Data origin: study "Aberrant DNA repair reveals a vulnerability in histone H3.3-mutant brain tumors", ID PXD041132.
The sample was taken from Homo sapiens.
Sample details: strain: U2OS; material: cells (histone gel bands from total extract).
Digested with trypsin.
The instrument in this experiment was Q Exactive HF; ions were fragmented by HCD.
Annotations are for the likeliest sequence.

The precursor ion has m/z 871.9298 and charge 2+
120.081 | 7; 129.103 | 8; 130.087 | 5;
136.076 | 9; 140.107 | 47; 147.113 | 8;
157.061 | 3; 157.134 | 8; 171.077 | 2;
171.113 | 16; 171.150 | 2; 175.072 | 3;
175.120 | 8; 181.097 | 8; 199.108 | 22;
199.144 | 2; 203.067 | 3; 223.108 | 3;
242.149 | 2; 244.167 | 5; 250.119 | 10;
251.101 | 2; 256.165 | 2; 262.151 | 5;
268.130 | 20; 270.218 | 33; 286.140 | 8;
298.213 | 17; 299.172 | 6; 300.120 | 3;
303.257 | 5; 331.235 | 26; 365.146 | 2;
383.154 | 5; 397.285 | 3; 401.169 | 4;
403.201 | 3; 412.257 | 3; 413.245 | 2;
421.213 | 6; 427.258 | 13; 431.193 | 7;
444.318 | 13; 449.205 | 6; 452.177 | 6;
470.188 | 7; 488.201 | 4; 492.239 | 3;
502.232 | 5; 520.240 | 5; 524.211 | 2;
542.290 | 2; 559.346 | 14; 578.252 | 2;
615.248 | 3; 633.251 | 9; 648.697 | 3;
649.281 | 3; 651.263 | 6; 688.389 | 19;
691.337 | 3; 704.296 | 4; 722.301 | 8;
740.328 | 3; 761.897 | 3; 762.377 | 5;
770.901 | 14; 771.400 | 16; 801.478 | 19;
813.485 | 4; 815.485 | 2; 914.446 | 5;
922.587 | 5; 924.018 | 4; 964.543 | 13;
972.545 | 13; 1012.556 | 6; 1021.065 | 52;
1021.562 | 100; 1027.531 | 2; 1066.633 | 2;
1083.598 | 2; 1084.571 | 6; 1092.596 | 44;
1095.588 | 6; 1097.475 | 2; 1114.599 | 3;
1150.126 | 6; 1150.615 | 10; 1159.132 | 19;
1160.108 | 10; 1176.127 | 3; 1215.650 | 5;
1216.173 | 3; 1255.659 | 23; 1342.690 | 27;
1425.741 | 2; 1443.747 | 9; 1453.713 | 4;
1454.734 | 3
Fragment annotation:
* 147.113 = y1 +K
* 331.235 = y2 +K[Propionyl]
* 444.318 = y3 +L
* 559.346 = y4 +D
* 688.389 = y5 +E
* 801.478 = y6 +I
* 964.543 = y7 +Y
* 1021.562 = y8 +G
* 1092.596 = y9 +A
* 1255.659 = y10 +Y
* 1342.690 = y11 +S
* 1443.747 = y12 +T
* 770.901 = y13²⁺ +P
* 203.067 = b2 +SD
* 300.120 = b3 +P
* 401.169 = b4 +T
* 488.201 = b5 +S
* 651.263 = b6 +Y
* 722.301 = b7 +A
* 129.103 = y1-H2O
* 130.087 = y1-NH3
* 1425.741 = y12-H2O
* 761.897 = y13-H2O²⁺
* 383.154 = b4-H2O
* 470.188 = b5-H2O
* 633.251 = b6-H2O
* 704.296 = b7-H2O
* 175.072 = a2
* 171.113 = int PT-CO
* 181.097 = int PT-H2O
* 199.108 = int PT
* 223.108 = int SY-CO
* 251.101 = int SY
* 268.130 = int PTS-H2O
* 270.218 = int LK[Propionyl]-CO
* 286.140 = int PTS
* 298.213 = int LK[Propionyl]
* 449.205 = int PTSY
* 520.240 = int PTSYA
* 136.076 = Y immonium
* 771.400 = y13²⁺ M+1
Putative peptide: SDPTSYAGYIEDLK[Propionyl]K
Confidence: probable, 90%
PTMs: propionylation on K14 | Theoretical neutral mass: 1741.8410 Da | Intensity explained: 60% | Cleavages seen: 13 of 14 | Protein match: Sodium/potassium-transporting ATPase subunit beta-3 (ATP1B3, P54709) | Residues: 98-112 | Observed mass: 1741.845 Da | Residues the ladder does not order: S1-D2